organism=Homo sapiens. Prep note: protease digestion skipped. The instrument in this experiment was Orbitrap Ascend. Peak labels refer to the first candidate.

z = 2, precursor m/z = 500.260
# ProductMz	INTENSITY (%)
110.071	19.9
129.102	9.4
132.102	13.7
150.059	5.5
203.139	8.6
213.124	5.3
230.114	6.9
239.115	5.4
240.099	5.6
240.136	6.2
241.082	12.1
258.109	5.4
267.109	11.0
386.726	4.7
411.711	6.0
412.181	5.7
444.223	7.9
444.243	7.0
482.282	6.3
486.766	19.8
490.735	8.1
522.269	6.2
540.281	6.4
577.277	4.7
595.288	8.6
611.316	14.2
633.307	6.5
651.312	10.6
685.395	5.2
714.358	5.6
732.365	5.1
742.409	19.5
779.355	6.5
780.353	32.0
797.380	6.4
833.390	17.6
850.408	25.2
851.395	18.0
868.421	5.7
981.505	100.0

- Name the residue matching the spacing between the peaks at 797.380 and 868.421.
  The residue mass of alanine (A) is 71.037, which matches the gap of 71.041.

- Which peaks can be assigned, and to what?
  132.102 is y1, 203.139 is y2, 685.395 is y6, 742.409 is y7, 258.109 is b2, 412.181 is b4, 540.281 is b5, 797.380 is b7, 868.421 is b8, 240.099 is b2-H2O, 241.082 is b2-NH3, 522.269 is b5-H2O, 651.312 is b6-NH3, 780.353 is b7-NH3, 850.408 is b8-H2O, 851.395 is b8-NH3, 230.114 is a2

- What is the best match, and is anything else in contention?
  QEGPKQEAL
Conf.: firm

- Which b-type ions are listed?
  b2, b4, b5, b7 and b8.

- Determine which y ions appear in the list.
  y1, y2, y6 and y7.